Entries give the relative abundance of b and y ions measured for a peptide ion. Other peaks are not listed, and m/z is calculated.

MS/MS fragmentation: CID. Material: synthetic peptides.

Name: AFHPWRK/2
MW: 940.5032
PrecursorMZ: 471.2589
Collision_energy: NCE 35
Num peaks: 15
147.1128 1 y1+
219.1128 1 b2+
227.1159 1 b4++
293.6766 4 y4++
303.2139 1 y2+
356.1717 50 b3+
362.2061 80 y5++
398.2061 6 b6++
435.7403 2 y6++
453.2245 2 b4+
489.2932 3 y3+
586.3460 100 y4+
639.3038 1 b5+
723.4049 7 y5+
795.4049 2 b6+

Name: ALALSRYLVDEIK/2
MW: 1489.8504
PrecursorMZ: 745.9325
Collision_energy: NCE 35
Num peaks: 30
256.1656 3 b3+
260.1969 14 y2+
369.2496 1 b4+
388.2267 1 b7++
389.2395 20 y3+
444.7687 2 b8++
456.2816 1 b5+
494.3029 2 b9++
504.2664 12 y4+
518.2953 1 y8++
551.8164 4 b10++
561.8113 1 y9++
603.3348 10 y5+
612.3828 6 b6+
616.3377 5 b11++
618.3533 4 y10++
653.8719 8 y11++
710.4139 2 y12++
716.4189 4 y6+
775.4461 6 b7+
879.4822 7 y7+
888.5302 19 b8+
987.5986 36 b9+
1035.5834 2 y8+
1102.6255 100 b10+
1122.6154 5 y9+
1231.6681 85 b11+
1235.6995 2 y10+
1306.7366 3 y11+
1344.7522 36 b12+

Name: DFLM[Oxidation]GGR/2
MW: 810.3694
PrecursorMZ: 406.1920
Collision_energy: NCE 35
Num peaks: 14
175.1190 3 y1+
218.6023 1 y4++
232.1404 2 y2+
263.1026 44 b2+
275.1443 36 y5++
289.1619 36 y3+
348.6785 8 y6++
376.1867 20 b3+
436.1973 59 y4+
523.2221 19 b4+
549.2814 100 y5+
580.2436 1 b5+
637.2650 1 b6+
696.3497 1 y6+

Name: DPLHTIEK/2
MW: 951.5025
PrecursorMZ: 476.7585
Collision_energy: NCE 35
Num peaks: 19
147.1128 1 y1+
213.0870 1 b2+
232.1186 1 b4++
276.1554 1 y2+
314.1767 1 y5++
326.1711 3 b3+
339.1845 1 b6++
370.7187 6 y6++
389.2395 2 y3+
403.7058 1 b7++
419.2451 100 y7++
463.2299 3 b4+
490.2871 6 y4+
564.2776 1 b5+
627.3461 16 y5+
677.3617 1 b6+
740.4301 4 y6+
806.4043 6 b7+
837.4828 1 y7+

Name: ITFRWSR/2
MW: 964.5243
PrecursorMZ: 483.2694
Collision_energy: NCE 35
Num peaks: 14
175.1190 58 y1+
215.1390 35 b2+
262.1510 26 y2+
302.6693 8 y4++
362.2074 1 b3+
376.2036 53 y5++
426.7274 63 y6++
448.2303 100 y3+
518.3085 44 b4+
604.3314 3 y4+
704.3879 28 b5+
751.3998 16 y5+
791.4199 94 b6+
852.4475 6 y6+